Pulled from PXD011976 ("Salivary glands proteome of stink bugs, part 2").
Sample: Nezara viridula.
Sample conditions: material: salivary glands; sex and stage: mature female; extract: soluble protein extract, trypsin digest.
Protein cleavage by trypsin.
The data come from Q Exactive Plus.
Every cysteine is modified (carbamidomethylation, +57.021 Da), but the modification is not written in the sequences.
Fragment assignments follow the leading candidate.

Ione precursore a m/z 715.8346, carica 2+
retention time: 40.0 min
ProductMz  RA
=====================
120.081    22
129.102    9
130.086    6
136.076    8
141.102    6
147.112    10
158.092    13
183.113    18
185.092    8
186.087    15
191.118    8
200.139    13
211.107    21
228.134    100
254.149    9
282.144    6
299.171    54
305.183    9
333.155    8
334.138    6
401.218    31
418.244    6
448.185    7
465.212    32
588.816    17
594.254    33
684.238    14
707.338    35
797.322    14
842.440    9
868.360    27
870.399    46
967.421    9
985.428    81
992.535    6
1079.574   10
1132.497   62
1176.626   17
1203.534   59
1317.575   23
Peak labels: 147.112 -> y1 +K, 305.183 -> y3 +SA, 465.212 -> y4 +C, 594.254 -> y5 +E, 707.338 -> y6 +L, 870.399 -> y7 +Y, 985.428 -> y8 +D, 1132.497 -> y9 +F, 1203.534 -> y10 +A, 1317.575 -> y11 +N, 228.134 -> b2 +IN, 299.171 -> b3 +A, 129.102 -> y1-H2O, 130.086 -> y1-NH3, 448.185 -> y4-NH3, 967.421 -> y8-H2O, 211.107 -> b2-NH3, 282.144 -> b3-NH3, 200.139 -> a2, 158.092 -> int(NA-CO), 186.087 -> int(NA), 333.155 -> int(NAF), 334.138 -> int(AFD), 120.081 -> imm(F), 136.076 -> imm(Y)
Match: INAFDYLECSAK
Assignment confidence: firm
Alternatives: none found
Modifications: only the fixed ones | Elemental formula: C63H95N15O21S | Monoisotopic mass: 1429.6548 Da | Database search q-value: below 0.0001 | Order not shown by the fragments: S10-A11
Probable second peptide in the scan: CEHDAALAVPSGDAQFLTIK (3+, m/z 715.02): 684.238 -> b6, 797.322 -> b7, 868.360 -> b8, 992.535 -> y9, 1079.574 -> y10, 1176.626 -> y11